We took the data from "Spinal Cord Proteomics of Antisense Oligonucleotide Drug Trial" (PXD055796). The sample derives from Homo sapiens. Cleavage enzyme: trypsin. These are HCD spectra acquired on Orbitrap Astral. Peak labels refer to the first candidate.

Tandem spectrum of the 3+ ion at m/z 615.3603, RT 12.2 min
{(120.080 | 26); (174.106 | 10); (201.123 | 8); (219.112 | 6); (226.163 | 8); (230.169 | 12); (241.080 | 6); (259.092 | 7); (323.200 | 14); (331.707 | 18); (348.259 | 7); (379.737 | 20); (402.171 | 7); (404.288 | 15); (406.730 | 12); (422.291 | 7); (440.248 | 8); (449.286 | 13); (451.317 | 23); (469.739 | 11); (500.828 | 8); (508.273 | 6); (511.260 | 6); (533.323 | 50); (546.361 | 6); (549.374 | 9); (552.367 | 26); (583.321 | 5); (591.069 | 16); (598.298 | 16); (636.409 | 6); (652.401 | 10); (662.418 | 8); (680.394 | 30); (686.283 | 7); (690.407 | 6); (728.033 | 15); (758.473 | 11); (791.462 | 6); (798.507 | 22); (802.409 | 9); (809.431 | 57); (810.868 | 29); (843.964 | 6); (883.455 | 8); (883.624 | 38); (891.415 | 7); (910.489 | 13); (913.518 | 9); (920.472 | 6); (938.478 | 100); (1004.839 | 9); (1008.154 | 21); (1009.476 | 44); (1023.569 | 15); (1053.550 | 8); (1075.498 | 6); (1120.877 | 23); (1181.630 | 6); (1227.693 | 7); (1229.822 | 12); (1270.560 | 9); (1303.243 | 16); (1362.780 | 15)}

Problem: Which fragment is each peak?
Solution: y1+ at 451.317 | y1++ at 226.163 | y2+ at 552.367 | b1+ at 404.288 | b2+ at 533.323 | b3+ at 680.394 | b4+ at 809.431 | b5+ at 938.478 | y3-H2O+ at 662.418 | y3-H2O++ at 331.707 | b5-H2O+ at 920.472 | a3+ at 652.401 | a5+ at 910.489 | imm(F) at 120.080

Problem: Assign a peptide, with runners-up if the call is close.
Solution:
- [TMTpro]-VEFEELLQTK[TMTpro] - secure, 99%

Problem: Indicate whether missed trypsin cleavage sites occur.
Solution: No missed cleavages.

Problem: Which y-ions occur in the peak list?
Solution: y1 and y2.

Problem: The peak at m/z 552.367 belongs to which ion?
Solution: Peak m/z 552.367 -> y2+: the last 2 residues (TK), charge 1+.